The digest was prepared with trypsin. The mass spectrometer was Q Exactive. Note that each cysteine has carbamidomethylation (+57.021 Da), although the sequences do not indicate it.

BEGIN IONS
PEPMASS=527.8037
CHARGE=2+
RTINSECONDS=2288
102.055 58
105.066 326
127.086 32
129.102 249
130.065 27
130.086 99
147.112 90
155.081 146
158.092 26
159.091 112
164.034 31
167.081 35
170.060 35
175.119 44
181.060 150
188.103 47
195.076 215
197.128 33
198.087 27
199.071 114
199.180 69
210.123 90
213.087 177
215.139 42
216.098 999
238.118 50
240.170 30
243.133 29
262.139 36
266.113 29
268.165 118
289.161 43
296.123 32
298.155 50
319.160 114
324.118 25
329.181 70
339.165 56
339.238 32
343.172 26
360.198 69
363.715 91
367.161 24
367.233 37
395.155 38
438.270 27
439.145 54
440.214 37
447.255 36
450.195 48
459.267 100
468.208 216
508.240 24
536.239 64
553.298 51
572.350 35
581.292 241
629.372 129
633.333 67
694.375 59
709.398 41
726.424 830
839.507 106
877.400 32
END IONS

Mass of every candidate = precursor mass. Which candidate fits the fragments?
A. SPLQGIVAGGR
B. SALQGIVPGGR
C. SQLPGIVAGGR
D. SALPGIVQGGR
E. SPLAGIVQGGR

The answer is C, SQLPGIVAGGR. Ion matches (b and y): 6 for A, 2 for B, 11 for C, 3 for D and 3 for E.

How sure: 99%
Assigned peaks: 127.09: int(PG-CO) | 155.08: int(PG) | 158.09: y(1)-NH3 | 175.12: y(1) | 188.10: a(2) | 198.09: b(2)-H2O | 199.07: b(2)-NH3 | 216.10: b(2) | 268.17: int(LPG) | 289.16: y(3) | 329.18: b(3) | 343.17: y(4)-NH3 | 360.20: y(4) | 363.72: y(8)^2 | 367.23: int(PGIV) | 438.27: int(PGIVA) | 459.27: y(5) | 572.35: y(6) | 629.37: y(7) | 709.40: y(8)-NH3 | 726.42: y(8) | 839.51: y(9)